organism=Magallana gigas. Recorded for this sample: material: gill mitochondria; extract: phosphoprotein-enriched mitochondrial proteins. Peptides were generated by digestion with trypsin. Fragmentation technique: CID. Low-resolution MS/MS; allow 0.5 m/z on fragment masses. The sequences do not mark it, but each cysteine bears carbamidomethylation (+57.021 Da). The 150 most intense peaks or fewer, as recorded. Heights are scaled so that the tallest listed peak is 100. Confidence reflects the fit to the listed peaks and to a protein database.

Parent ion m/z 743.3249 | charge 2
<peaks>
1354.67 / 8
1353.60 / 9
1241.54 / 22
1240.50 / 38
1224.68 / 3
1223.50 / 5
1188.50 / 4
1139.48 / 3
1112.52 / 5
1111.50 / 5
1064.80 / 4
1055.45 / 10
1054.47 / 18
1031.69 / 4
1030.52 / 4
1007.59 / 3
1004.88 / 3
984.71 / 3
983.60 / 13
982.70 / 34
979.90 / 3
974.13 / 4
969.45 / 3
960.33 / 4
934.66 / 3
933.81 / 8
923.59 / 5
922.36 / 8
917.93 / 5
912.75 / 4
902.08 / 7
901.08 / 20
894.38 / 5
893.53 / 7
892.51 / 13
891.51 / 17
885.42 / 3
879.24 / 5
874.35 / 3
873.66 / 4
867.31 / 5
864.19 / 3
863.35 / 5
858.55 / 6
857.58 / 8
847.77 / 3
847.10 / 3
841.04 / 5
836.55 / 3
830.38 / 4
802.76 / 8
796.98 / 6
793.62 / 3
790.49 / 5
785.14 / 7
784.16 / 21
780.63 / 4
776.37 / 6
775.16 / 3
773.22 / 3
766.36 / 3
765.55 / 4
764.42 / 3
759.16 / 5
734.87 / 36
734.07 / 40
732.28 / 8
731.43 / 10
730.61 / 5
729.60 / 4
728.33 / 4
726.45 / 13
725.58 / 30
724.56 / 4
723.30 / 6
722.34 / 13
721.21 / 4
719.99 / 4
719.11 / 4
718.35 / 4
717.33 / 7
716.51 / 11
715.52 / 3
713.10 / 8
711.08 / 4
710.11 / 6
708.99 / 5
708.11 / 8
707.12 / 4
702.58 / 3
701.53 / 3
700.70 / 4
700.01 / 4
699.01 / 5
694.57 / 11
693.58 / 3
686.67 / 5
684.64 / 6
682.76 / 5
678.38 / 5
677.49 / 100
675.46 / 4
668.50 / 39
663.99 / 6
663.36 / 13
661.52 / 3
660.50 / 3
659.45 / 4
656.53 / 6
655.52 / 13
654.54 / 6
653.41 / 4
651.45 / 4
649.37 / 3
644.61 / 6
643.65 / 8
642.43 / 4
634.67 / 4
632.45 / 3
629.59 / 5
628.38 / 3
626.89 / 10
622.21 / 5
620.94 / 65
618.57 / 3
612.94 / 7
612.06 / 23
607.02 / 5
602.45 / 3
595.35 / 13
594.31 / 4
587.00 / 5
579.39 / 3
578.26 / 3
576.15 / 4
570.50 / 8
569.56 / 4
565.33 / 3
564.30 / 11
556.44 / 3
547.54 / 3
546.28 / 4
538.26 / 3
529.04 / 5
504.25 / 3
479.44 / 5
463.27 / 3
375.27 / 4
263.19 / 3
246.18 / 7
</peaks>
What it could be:
#1 TPVHEPDDYGELN (confidence 99%)
Modified residues: none | Calculated mass: 1484.6420 Da | Error: -4.5 ppm | Matched intensity: 36% | Cleavages seen: 8 of 12 | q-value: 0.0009 | Residues whose order the peaks leave open: T1-V3, H4-E5, P6-D7
Ions assigned: 677.49 b12^2, 620.94 b11^2, 734.07 precursor-H2O^2, 668.50 b12-H2O^2, 1240.50 b11, 1241.54 b11 isotope, 1054.47 b9, 891.51 b8, 595.35 y5, 564.30 b5, 1055.45 b9 isotope, 1353.60 b12, 922.36 y8, 1354.67 b12 isotope, 246.18 y2, 776.37 b7, 1111.50 b10, 1112.52 b10 isotope, 1188.50 y10, 375.27 y3, 546.28 b5-H2O, 565.33 b5 isotope, 578.26 y5-NH3